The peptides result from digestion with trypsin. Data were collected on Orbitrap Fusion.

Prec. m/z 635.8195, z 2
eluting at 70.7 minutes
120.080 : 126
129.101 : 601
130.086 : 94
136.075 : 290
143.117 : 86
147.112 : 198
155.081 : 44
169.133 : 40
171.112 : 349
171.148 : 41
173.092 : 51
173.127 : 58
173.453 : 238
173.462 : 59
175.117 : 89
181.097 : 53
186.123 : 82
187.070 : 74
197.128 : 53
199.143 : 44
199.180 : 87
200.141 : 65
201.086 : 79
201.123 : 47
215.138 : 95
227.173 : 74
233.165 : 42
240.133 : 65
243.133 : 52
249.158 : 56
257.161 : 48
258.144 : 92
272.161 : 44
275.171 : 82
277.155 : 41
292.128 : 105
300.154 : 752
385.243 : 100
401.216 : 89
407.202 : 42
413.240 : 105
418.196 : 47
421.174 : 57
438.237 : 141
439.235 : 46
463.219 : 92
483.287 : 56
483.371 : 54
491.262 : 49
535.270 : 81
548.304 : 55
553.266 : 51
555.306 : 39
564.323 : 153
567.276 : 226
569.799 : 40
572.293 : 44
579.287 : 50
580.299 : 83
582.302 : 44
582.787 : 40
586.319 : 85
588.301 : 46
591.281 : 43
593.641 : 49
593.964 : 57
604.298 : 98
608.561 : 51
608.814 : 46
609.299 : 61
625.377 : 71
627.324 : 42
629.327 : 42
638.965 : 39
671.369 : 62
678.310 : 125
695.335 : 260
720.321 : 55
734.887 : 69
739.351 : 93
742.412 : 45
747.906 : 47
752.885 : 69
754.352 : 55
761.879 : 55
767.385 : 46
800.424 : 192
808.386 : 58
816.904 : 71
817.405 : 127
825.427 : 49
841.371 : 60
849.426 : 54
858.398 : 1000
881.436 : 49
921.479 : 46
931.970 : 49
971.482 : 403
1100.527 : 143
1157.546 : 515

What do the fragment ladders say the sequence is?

The neutral mass calculated from the precursor m/z 635.8195 and charge 2+ is 1269.624 Da.

The y ladder begins at 19.018 (water plus a proton) and is read from the C-terminus:
y1 147.112: +128.094 = K
y2 275.171: +128.059 = Q
y3 438.237: +163.066 = Y
y4 567.276: +129.039 = E
y5 695.335: +128.059 = Q
y6 858.398: +163.063 = Y
y7 971.482: +113.084 = L/I
y8 1100.527: +129.045 = E
y9 1157.546: +57.019 = G
Remainder from the last y ion to MH+: 113.09 = L/I

In the b series, reading runs from the N-terminus and begins at a proton (1.007):
b2 171.112: +170.105 = maybe A + V, or G + L/I; order not shown
b3 300.154: +129.042 = E
b4 413.240: +113.086 = L/I

The peptide IGEIYQEYQK is the match, with a theoretical mass of 1269.624 Da. These steps cannot tell L from I.

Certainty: firm
Peaks accounted for: y1-H2O+ 129.10 | y1-NH3+ 130.09 | imm(Y) 136.08 | a2+ 143.12 | y1+ 147.11 | b2+ 171.11 | int. GE 187.07 | int. EI-CO 215.14 | int. EI 243.13 | int. IY-CO 249.16 | y2-H2O+ 257.16 | y2-NH3+ 258.14 | a3+ 272.16 | y2+ 275.17 | int. IY 277.16 | int. YQ 292.13 | b3+ 300.15 | a4+ 385.24 | b4+ 413.24 | int. YQE 421.17 | y3+ 438.24 | int. GEIY 463.22 | y4+ 567.28 | y5-NH3+ 678.31 | y5+ 695.34 | y6-NH3+ 841.37 | y6+ 858.40 | y7+ 971.48 | y8+ 1100.53 | y9+ 1157.55